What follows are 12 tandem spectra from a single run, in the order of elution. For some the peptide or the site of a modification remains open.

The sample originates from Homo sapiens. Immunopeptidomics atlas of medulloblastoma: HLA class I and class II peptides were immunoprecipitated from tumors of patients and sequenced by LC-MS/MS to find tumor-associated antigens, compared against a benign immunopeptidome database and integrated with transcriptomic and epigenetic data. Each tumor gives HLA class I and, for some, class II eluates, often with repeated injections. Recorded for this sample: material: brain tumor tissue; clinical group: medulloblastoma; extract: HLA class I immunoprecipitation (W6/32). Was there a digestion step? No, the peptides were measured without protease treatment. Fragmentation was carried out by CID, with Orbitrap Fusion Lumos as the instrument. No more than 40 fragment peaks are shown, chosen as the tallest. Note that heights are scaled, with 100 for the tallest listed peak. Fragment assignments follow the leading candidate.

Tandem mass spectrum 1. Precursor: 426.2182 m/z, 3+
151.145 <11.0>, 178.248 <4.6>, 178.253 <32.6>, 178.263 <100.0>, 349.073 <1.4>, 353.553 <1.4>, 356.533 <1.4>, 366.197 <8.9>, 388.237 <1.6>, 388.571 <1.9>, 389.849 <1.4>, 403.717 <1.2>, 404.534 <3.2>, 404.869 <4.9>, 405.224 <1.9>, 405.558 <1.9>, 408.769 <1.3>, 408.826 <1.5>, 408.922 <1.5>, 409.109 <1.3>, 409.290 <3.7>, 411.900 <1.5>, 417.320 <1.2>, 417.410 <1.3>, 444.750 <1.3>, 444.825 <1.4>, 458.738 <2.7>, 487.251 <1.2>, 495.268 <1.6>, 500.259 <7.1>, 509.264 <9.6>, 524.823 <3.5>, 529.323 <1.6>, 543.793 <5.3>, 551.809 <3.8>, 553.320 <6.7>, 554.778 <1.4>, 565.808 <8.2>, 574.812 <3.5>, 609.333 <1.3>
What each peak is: -
Likeliest peptide: unassigned

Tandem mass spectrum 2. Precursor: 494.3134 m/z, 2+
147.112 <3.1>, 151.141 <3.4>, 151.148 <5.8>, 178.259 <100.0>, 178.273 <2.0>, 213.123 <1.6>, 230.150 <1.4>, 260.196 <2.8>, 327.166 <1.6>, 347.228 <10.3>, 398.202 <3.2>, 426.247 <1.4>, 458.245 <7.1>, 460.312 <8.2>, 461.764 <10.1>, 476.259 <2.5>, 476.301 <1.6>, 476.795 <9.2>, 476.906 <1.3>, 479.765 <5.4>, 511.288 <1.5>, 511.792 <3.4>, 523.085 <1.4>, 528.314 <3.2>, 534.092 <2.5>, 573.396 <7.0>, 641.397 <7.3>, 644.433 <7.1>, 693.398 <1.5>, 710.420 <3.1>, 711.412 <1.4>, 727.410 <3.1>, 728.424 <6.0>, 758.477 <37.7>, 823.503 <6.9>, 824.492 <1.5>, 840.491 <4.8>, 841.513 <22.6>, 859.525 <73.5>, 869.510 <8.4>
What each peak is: -
Likeliest peptide: unassigned

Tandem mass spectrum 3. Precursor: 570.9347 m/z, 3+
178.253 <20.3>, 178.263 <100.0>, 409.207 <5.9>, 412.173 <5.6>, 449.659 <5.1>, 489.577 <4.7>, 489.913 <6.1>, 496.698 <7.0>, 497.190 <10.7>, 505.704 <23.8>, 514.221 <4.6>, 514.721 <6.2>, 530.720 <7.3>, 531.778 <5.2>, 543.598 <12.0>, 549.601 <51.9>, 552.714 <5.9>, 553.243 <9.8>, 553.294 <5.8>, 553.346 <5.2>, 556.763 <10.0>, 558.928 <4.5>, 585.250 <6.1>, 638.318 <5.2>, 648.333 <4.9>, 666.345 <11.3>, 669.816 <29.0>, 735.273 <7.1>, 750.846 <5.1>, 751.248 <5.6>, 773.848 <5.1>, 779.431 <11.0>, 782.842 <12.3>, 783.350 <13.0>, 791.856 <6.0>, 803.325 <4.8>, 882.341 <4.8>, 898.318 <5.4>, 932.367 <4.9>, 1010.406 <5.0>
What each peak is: -
Likeliest peptide: not identified

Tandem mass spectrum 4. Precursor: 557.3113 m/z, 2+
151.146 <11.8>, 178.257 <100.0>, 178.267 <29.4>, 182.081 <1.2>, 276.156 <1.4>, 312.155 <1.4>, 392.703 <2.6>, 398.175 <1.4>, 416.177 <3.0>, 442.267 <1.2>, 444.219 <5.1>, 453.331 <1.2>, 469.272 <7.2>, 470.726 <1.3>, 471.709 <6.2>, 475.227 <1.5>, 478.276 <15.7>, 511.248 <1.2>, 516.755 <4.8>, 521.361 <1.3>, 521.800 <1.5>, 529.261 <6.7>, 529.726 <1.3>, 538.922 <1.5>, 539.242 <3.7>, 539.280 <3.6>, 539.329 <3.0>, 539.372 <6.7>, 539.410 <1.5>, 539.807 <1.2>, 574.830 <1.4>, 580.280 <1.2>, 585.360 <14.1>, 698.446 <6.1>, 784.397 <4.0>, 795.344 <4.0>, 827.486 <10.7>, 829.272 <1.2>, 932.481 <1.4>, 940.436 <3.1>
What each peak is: 276.16 -> y2+ +EK; 585.36 -> y5+ +PLV; 698.45 -> y6+ +L; 827.49 -> y7+ +E; 478.28 -> y8++ +Q; 416.18 -> b4+; 529.26 -> b5+ +L; 469.27 -> y8-H2O++; 511.25 -> b5-H2O+
Likeliest peptide: SAQELPLVEK 95%

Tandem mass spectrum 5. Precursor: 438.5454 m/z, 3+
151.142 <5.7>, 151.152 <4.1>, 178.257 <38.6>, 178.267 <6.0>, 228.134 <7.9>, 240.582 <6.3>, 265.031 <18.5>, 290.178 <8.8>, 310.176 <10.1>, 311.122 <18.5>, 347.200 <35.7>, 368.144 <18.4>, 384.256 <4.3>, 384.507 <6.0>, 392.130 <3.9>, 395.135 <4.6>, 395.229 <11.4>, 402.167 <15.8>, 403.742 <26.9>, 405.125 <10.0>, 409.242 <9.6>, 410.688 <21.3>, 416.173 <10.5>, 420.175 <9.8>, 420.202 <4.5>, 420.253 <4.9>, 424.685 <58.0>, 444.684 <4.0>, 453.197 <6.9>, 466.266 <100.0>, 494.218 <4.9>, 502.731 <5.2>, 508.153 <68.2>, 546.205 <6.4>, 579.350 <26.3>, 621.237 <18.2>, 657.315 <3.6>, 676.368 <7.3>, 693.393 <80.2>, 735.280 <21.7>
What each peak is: 693.39 -> y5+; 347.20 -> y5++; 403.74 -> y6++ +I; 508.15 -> b4+; 621.24 -> b5+ +I; 676.37 -> y5-NH3+; 395.23 -> y6-NH3++; 657.32 -> p++
Likeliest peptide: M(ox)DMNIYELIR 35%; alternatively MDM(ox)NIYELIR 25%

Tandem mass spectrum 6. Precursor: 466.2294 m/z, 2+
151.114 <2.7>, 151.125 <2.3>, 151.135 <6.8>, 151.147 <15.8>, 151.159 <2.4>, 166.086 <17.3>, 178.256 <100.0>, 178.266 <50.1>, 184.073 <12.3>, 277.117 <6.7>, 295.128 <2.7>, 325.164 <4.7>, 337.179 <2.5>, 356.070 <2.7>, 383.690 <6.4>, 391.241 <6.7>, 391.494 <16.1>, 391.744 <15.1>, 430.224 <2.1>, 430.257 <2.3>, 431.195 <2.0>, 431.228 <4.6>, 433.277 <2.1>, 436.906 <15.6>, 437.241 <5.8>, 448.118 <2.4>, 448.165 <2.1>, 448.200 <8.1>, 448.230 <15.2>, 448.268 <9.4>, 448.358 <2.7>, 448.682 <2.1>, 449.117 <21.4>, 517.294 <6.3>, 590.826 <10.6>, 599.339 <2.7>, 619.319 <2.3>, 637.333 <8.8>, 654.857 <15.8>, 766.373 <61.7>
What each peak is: -
Likeliest peptide: no reliable match

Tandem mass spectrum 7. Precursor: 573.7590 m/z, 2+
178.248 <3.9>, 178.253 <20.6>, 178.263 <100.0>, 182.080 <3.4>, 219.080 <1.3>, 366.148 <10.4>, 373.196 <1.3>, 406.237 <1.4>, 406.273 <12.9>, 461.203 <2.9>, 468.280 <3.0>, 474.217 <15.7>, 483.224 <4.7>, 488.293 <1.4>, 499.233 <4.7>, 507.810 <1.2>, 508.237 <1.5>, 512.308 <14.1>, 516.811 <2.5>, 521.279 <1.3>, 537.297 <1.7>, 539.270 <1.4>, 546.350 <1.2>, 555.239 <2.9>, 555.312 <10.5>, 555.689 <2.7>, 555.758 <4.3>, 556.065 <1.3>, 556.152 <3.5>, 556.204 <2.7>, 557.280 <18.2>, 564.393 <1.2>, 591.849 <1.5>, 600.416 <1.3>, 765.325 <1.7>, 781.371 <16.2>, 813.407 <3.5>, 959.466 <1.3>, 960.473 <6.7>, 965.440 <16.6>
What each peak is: 182.08 -> y1+ +Y; 781.37 -> y7+; 219.08 -> b2+ +M(ox)A; 366.15 -> b3+ +F; 765.33 -> b7+; 965.44 -> b9+ +SL
Likeliest peptide: M(ox)AFPSSQSLY 70%

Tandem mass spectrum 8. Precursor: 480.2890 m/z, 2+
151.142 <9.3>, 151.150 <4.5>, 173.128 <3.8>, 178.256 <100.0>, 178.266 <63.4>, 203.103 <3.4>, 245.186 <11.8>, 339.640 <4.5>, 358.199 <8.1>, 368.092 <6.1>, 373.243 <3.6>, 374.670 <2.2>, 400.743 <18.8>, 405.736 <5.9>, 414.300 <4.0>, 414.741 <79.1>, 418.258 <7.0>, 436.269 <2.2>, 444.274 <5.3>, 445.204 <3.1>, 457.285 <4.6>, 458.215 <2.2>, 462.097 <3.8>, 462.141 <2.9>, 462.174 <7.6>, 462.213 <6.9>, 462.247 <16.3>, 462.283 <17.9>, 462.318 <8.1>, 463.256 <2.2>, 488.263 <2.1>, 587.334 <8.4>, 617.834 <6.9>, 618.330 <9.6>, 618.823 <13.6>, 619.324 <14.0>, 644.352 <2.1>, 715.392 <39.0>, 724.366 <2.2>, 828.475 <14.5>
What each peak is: 245.19 -> y2+ +LL; 373.24 -> y4+ +GA; 488.26 -> b4+; 587.33 -> b5+ +V; 644.35 -> b6+ +G; 715.39 -> b7+ +A; 358.20 -> b7++; 828.48 -> b8+ +L; 414.74 -> b8++; 405.74 -> b8-H2O++
Likeliest peptide: M(ox)RLAVGALL 85%

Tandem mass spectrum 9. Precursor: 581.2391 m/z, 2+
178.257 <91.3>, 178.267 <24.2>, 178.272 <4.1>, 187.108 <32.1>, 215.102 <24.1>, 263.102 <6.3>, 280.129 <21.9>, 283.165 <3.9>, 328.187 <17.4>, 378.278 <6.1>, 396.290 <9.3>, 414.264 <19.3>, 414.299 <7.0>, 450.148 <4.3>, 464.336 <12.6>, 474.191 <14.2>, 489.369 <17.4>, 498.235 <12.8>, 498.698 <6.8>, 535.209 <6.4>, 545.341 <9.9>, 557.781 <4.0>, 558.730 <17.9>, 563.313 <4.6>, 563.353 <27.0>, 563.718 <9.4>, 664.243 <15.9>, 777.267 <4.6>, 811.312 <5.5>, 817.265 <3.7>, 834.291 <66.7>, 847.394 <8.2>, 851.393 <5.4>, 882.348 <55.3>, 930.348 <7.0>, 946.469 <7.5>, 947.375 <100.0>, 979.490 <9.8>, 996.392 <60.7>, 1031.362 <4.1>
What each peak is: 280.13 -> y2+ +NF; 947.38 -> y8+; 215.10 -> b2+ +VD; 882.35 -> b8+; 996.39 -> b9+ +N; 263.10 -> y2-NH3+; 930.35 -> y8-NH3+; 187.11 -> a2+
Likeliest peptide: VDCCVFQSNF 60%
Probable second peptide in the scan: DVVDFFQKY (2+, m/z 580.78): 847.39 -> y6+; 851.39 -> b7+; 946.47 -> y7+; 979.49 -> b8+

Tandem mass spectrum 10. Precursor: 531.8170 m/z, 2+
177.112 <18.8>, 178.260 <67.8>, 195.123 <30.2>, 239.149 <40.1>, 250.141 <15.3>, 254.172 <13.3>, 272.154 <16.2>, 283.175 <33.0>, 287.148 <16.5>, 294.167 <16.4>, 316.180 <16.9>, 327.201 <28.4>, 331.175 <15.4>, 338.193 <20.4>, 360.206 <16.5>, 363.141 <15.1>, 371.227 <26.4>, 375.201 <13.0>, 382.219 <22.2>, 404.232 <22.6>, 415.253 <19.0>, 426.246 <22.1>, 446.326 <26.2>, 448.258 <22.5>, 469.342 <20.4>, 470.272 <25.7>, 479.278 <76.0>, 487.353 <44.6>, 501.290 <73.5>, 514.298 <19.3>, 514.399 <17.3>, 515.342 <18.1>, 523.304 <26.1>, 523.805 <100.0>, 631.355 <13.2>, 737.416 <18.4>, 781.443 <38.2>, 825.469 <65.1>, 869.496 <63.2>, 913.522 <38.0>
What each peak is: -
Likeliest peptide: none found

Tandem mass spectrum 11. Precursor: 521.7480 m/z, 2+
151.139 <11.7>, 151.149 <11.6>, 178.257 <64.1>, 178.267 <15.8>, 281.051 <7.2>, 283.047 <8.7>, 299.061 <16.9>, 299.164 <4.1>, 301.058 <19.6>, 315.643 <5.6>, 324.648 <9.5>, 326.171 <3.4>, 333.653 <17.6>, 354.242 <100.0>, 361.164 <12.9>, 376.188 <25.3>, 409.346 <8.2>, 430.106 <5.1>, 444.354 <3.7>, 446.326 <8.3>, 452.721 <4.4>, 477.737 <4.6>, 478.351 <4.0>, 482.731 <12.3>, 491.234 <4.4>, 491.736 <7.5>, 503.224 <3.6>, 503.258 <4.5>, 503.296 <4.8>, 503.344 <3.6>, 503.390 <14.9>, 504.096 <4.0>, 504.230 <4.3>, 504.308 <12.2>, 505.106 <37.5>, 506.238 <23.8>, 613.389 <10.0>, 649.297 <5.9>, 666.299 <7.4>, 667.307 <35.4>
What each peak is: -
Likeliest peptide: unknown

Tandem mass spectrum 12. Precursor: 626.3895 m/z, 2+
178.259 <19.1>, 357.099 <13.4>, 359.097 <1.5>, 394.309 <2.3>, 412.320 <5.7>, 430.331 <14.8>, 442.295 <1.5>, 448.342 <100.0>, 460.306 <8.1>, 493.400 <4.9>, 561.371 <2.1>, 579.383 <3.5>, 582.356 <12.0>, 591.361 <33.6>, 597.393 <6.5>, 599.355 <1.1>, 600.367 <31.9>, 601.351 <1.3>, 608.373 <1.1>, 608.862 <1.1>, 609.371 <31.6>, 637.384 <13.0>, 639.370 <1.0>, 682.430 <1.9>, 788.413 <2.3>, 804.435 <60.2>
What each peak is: -
Likeliest peptide: unknown